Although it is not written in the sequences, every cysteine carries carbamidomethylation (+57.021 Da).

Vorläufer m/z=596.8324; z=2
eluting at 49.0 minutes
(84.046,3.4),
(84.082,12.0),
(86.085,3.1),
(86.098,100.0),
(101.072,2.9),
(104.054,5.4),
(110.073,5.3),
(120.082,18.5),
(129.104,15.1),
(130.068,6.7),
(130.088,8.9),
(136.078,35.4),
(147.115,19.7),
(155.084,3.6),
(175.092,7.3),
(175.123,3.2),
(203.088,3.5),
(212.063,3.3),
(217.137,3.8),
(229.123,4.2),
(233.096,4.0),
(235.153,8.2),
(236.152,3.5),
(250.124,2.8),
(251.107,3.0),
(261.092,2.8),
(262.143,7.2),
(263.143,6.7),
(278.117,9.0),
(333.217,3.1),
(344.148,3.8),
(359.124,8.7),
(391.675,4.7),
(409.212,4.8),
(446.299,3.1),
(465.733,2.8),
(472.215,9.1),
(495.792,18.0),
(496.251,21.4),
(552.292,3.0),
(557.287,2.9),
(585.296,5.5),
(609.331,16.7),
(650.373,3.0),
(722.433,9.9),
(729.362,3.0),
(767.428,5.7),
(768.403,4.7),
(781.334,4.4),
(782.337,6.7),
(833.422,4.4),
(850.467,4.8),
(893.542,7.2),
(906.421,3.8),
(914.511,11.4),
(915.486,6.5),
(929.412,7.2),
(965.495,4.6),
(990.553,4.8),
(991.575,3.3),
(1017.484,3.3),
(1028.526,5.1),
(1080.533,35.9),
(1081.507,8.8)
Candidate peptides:
  MAPGNYLISVK, 50%
Matched peaks: {"imm. L/I": 86.098, "imm. Y": 136.078, "y1": 147.115, "y9^2+": 495.792, "y1-18": 129.104, "imm. K-17": 84.082, "y1-17": 130.088, "a2": 175.092, "imm. M": 104.054, "b10-18": 1028.526, "y9": 990.553, "b2": 203.088, "y4": 446.299, "y3": 333.217}

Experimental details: Taxonomy: Homo sapiens. The protease used was trypsin. The fragmentation method was HCD, and the measurements were made on Q Exactive.